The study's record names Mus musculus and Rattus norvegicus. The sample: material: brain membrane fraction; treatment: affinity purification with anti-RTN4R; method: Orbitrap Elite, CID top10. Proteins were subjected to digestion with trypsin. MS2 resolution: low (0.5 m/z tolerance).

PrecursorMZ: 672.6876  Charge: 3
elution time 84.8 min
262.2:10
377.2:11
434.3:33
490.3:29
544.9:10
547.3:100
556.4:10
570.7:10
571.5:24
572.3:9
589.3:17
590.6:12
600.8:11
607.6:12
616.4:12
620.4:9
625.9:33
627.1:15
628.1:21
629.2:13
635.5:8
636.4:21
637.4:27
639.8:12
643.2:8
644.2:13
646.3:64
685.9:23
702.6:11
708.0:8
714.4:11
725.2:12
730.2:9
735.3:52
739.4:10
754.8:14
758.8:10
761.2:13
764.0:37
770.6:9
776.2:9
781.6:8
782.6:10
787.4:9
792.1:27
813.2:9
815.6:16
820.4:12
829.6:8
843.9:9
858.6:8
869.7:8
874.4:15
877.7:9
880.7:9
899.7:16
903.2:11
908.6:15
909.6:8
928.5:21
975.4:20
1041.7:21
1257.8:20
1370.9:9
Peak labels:
y2 262.2
y3 377.2
y4 490.3
y9^2 544.9
y5 589.3
y6 702.6
b12^2 or y12-H2O^2 714.4
b13^2 764.0
b7 815.6
b14^2 820.4
y14^2 843.9
y7 874.4
y15^2 908.6
b8 928.5
y8 975.4
b9 1041.7
Proposed sequence: SLEQLDELITD[Carbamidomethyl]LVIDSR
P(correct): 0.50
Other candidates: SLEQLDELITDLVID[Carbamidomethyl]SR - 0.20
Measured neutral mass: 2015.041 Da